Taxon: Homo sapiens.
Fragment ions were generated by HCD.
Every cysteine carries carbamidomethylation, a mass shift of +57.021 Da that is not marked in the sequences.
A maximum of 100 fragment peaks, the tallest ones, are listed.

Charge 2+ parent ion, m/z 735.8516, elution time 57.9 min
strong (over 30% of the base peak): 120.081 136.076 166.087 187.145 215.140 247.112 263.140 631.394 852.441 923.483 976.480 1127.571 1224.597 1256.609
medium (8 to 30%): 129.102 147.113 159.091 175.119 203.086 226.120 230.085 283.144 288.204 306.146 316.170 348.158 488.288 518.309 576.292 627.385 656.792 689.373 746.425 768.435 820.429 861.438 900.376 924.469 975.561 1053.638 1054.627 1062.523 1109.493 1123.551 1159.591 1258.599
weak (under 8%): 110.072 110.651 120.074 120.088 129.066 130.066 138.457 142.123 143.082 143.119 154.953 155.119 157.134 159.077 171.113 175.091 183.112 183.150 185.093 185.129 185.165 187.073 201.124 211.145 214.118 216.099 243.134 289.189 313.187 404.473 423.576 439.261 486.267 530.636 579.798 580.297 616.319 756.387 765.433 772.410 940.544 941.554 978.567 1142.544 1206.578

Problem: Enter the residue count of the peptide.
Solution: 12 residues.

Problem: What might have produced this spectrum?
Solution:
1. VM(+15.99)TFDDDIRVPF	high, 99%

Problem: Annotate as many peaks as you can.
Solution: 166.087 [y1]; 263.140 [y2]; 518.309 [y4]; 631.394 [y5]; 746.425 [y6]; 861.438 [y7]; 976.480 [y8]; 1123.551 [y9]; 1224.597 [y10]; 247.112 [b2]; 348.158 [b3]; 1109.493 [b9]; 1206.578 [y10-18]; 183.112 [b2-64]; 120.081 [immonium F]

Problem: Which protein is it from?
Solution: Armadillo repeat-containing protein 6 (ARMC6, Q6NXE6), residues 248 to 259.